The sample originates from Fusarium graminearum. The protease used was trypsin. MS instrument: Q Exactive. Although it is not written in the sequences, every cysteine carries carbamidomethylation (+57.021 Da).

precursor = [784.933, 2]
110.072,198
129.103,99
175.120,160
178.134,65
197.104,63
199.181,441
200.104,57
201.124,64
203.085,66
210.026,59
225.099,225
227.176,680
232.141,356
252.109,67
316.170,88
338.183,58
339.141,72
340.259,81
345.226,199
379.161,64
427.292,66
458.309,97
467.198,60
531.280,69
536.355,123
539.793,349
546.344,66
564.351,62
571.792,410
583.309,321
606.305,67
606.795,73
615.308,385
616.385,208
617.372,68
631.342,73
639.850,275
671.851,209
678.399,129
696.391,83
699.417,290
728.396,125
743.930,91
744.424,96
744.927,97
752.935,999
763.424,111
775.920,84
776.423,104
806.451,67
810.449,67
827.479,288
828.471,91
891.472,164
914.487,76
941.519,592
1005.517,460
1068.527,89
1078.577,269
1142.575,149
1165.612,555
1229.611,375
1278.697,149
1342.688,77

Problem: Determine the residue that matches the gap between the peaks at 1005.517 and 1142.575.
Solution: The gap is 137.058, which matches histidine (H), residue mass 137.059.

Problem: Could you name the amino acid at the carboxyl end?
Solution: Arginine, i.e. R.

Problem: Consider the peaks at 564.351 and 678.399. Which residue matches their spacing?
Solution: That is a gap of 114.048, so it matches asparagine (N) (residue mass 114.043).

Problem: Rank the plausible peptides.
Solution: LLISHNQM[Oxidation]GTIIGR (confident)

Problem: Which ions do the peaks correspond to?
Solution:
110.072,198 [Imm-H]
129.103,99 [n/a]
175.120,160 [y1]
178.134,65 [n/a]
197.104,63 [int. SH-CO]
199.181,441 [a2]
200.104,57 [n/a]
201.124,64 [int. IS]
203.085,66 [n/a]
210.026,59 [n/a]
225.099,225 [int. SH]
227.176,680 [b2]
232.141,356 [y2]
252.109,67 [int. HN]
316.170,88 [n/a]
338.183,58 [int. ISH]
339.141,72 [int. SHN]
340.259,81 [b3]
345.226,199 [y3]
379.161,64 [n/a]
427.292,66 [b4]
458.309,97 [y4]
467.198,60 [int. SHNQ]
531.280,69 [n/a]
536.355,123 [a5]
539.793,349 [y10-CH4SO++]
546.344,66 [b5-H2O]
564.351,62 [b5]
571.792,410 [y10++]
583.309,321 [y11-CH4SO++]
606.305,67 [y11-H2O++]
606.795,73 [y11-NH3++]
615.308,385 [y11++]
616.385,208 [y6]
617.372,68 [n/a]
631.342,73 [n/a]
639.850,275 [y12-CH4SO++]
671.851,209 [y12++]
678.399,129 [b6]
696.391,83 [y13-CH4SO++]
699.417,290 [y7-CH4SO]
728.396,125 [y13++]
743.930,91 [n/a]
744.424,96 [n/a]
744.927,97 [n/a]
752.935,999 [precursor-CH4SO++]
763.424,111 [n/a]
775.920,84 [n/a]
776.423,104 [precursor-NH3++]
806.451,67 [b7]
810.449,67 [n/a]
827.479,288 [y8-CH4SO]
828.471,91 [n/a]
891.472,164 [y8]
914.487,76 [n/a]
941.519,592 [y9-CH4SO]
1005.517,460 [y9]
1068.527,89 [n/a]
1078.577,269 [y10-CH4SO]
1142.575,149 [y10]
1165.612,555 [y11-CH4SO]
1229.611,375 [y11]
1278.697,149 [y12-CH4SO]
1342.688,77 [y12]